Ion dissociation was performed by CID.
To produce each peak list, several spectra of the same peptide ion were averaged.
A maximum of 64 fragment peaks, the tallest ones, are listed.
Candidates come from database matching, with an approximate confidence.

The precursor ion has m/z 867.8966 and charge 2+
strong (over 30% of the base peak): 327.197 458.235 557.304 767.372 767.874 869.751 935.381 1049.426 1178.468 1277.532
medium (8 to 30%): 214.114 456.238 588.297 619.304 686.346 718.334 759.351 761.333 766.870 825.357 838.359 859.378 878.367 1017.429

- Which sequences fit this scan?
  VNLMVENGC[Carbamidomethyl]MPDLDK - 99%

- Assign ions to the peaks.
  - y6, 718.334
- y7 +C[Carbamidomethyl], 878.367
- y8 +G, 935.381
- y9 +N, 1049.426
- y10 +E, 1178.468
- y11 +V, 1277.532
- y13 2+ +LM, 761.333
- b2 +VN, 214.114
- b3 +L, 327.197
- b4 +M, 458.235
- b5 +V, 557.304
- b6 +E, 686.346
- b9 +NGC[Carbamidomethyl], 1017.429
- prec-NH3 2+, 859.378

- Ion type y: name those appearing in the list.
  y6, y7, y8, y9, y10, y11 and y13.